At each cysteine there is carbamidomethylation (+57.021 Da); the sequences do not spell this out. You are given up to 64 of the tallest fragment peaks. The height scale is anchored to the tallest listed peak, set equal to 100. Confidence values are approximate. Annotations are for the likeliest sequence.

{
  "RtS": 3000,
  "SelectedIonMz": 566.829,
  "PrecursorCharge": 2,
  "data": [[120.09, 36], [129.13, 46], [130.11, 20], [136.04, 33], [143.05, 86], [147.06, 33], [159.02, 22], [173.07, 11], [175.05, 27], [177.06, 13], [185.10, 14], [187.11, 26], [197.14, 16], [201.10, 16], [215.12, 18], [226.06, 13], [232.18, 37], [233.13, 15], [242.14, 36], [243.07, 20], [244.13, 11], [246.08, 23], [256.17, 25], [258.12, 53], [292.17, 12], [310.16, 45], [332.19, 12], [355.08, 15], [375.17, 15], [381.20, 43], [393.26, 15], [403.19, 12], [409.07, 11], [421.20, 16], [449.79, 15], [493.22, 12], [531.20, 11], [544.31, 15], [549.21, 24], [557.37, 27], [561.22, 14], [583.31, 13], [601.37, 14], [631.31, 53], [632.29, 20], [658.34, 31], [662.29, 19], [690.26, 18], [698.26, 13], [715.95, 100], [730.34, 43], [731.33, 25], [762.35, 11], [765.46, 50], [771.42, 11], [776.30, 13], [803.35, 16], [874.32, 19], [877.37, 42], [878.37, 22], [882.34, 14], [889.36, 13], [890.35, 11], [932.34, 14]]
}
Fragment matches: 175.05: y(1) | 246.08: y(2) | 544.31: y(5) | 631.31: y(6) | 730.34: y(7) | 877.37: y(8) | 531.20: y(10)++ | 143.05: b(2) | 256.17: b(3) | 403.19: b(4) | 771.42: b(8)-NH3 | 375.17: a(4) | 120.09: imm. F | 632.29: y(6) 13C | 731.33: y(7) 13C | 878.37: y(8) 13C
Peptide call: AALFVSQAVAR
ID confidence: 99%
Formula: C51H85N15O14
Matched intensity: 30%
Cleavages seen: 8 of 10
Source protein: Uncharacterized protein (A0A913XYY0)
Stretches of unproven order: Q7-V9

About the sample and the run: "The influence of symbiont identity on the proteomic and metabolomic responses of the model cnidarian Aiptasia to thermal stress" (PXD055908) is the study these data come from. The biological material was derived from Exaiptasia diaphana. Experimental condition: material: host tissue fraction (symbionts removed). Digestion protease: trypsin. Acquisition details: instrument Orbitrap Fusion Lumos, fragmentation HCD. MS2 resolution: low (0.5 m/z tolerance).